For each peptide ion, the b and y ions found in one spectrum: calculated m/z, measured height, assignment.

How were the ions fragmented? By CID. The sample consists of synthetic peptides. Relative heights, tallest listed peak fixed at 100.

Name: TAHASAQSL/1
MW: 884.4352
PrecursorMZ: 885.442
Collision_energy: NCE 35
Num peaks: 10
310.15 14 b3
381.19 25 b4
468.22 17 b5
505.26 2 y5
539.26 41 b6
576.30 7 y6
667.32 100 b7
713.36 94 y7
754.35 69 b8
784.39 2 y8

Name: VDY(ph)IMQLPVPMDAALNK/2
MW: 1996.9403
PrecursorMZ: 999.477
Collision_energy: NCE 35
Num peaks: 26
374.24 1 y3
445.28 1 y4
458.13 5 b3
516.31 3 y5
571.22 5 b4
631.34 2 y6
702.26 4 b5
714.37 1 y13^2
830.32 18 b6
859.43 49 y8
892.43 2 y15^2
943.40 62 b7
949.94 1 y16^2
958.50 3 y9
1040.45 2 b8
1055.56 100 y10
1139.52 24 b9
1168.64 28 y11
1296.70 6 y12
1367.61 2 b11
1427.74 10 y13
1482.64 1 b12
1540.82 3 y14
1624.72 2 b14
1737.80 1 b15
1851.84 1 b16

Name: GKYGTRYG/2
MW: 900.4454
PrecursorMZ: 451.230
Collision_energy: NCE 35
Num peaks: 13
186.12 31 b2
239.10 2 y2
332.18 4 b6^2
349.19 16 b3
358.67 1 y6^2
395.20 3 y3
406.21 3 b4
413.71 4 b7^2
422.72 4 y7^2
496.25 5 y4
553.27 53 y5
663.36 2 b6
716.34 100 y6

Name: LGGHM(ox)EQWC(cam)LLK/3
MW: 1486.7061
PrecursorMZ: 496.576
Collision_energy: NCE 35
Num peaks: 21
171.11 1 b2
260.20 2 y2
321.14 2 b6^2
360.20 2 y5^2
365.19 1 b4
373.28 3 y3
385.17 7 b7^2
478.21 8 b8^2
512.23 1 b5
533.31 10 y4
558.22 5 b9^2
562.27 3 y8^2
614.77 8 b10^2
630.80 3 y9^2
641.27 2 b6
659.31 15 y10^2
671.31 5 b11^2
687.82 100 y11^2
719.39 18 y5
769.33 3 b7
847.45 2 y6

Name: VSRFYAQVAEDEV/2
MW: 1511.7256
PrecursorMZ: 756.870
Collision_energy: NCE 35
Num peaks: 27
247.13 1 y2
343.21 4 b3
362.16 8 y3
426.72 4 b7^2
476.26 3 b8^2
490.28 4 b4
491.20 9 y4
511.77 4 b9^2
562.24 30 y5
576.30 9 b10^2
633.81 36 b11^2
653.34 22 b5
661.30 18 y6
663.82 2 y11^2
698.33 96 b12^2
707.34 3 y12^2
724.38 22 b6
789.36 10 y7
852.44 40 b7
860.40 12 y8
951.50 100 b8
1022.54 47 b9
1023.46 22 y9
1151.58 36 b10
1170.53 3 y10
1266.61 15 b11
1395.65 1 b12

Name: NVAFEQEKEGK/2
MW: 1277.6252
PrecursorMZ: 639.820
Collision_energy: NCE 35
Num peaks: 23
204.13 10 y2
214.12 18 b2
285.16 20 b3
333.18 7 y3
424.21 1 y7^2
432.22 5 b4
461.27 21 y4
497.75 13 y8^2
533.26 83 y9^2
538.26 3 b9^2
561.27 9 b5
566.77 9 b10^2
582.80 21 y10^2
590.31 14 y5
689.33 2 b6
718.37 22 y6
818.37 12 b7
847.42 36 y7
946.46 4 b8
994.48 66 y8
1065.52 100 y9
1075.51 31 b9
1132.53 8 b10

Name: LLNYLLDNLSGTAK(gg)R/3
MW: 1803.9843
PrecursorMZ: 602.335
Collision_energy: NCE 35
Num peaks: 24
227.18 14 b2
323.69 2 y5^2
341.22 7 b3
367.20 6 y6^2
417.26 4 y2
423.74 2 y7^2
488.29 9 y3
504.28 11 b4
538.28 20 y9^2
589.34 6 y4
594.82 13 y10^2
617.37 8 b5
646.36 16 y5
651.36 27 y11^2
730.45 5 b6
733.40 58 y6
789.92 100 y13^2
815.94 1 b14^2
845.48 2 b7
846.48 11 y7
959.52 6 b8
960.52 4 y8
1072.60 2 b9
1075.55 1 y9

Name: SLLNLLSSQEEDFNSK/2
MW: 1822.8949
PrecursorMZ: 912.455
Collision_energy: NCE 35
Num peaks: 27
314.21 1 b3
348.19 7 y3
428.25 3 b4
495.26 9 y4
541.33 12 b5
610.28 19 y5
654.42 16 b6
698.83 1 y12^2
739.33 13 y6
741.45 6 b7
755.85 4 y13^2
812.40 12 y14^2
828.48 3 b8
868.37 22 y7
956.54 6 b9
996.43 15 y8
1083.46 43 y9
1085.58 9 b10
1170.49 100 y10
1214.63 12 b11
1283.57 46 y11
1329.65 9 b12
1396.66 9 y12
1476.72 11 b13
1510.70 7 y13
1590.76 9 b14
1677.80 3 b15

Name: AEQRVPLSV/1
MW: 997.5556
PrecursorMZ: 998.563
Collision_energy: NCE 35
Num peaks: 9
415.26 6 y4
485.25 19 b4
514.32 1 y5
584.32 9 b5
670.42 2 y6
681.37 3 b6
794.45 3 b7
798.48 100 y7
881.48 7 b8

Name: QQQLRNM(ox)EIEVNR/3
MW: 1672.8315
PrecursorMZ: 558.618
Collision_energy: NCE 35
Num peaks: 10
388.23 27 y3
453.72 9 y7^2
510.74 18 y8^2
517.27 100 y4
579.29 9 b9^2
588.79 82 y9^2
630.36 45 y5
645.34 55 y10^2
709.36 55 y11^2
759.40 18 y6